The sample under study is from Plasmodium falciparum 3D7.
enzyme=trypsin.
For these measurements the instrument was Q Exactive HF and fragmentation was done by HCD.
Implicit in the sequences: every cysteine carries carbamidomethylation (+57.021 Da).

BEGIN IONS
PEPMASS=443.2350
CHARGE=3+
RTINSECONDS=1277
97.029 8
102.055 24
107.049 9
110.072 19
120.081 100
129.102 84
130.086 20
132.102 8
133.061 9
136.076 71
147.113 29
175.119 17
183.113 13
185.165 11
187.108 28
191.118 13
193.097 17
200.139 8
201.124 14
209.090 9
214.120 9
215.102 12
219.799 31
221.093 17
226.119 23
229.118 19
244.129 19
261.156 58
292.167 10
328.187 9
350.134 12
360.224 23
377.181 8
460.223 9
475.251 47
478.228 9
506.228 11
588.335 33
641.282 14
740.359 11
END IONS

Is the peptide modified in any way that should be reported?
No modifications to list.

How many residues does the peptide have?
11 residues long.

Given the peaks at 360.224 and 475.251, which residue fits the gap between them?
Delta = 115.027; match: aspartate (D) (residue mass 115.027).

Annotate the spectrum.
147.113 y1 +K, 261.156 y2 +N, 360.224 y3 +V, 475.251 y4 +D, 588.335 y5 +L, 292.167 b2 +YK, 740.359 b6, 129.102 y1-H2O, 130.086 y1-NH3, 244.129 y2-NH3, 328.187 int(VLD), 350.134 int(GYE), 478.228 int(KGYE), 102.055 immonium E, 136.076 immonium Y

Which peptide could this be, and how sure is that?
YKGYEVLDVNK
Assignment confidence: 99%

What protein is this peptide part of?
Heat shock protein 90, putative (PF3D7_1443900, Q8IL32), residues 633 to 643.

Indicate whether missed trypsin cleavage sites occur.
1 altogether: after K2.

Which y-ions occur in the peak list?
y1, y2, y3, y4 and y5.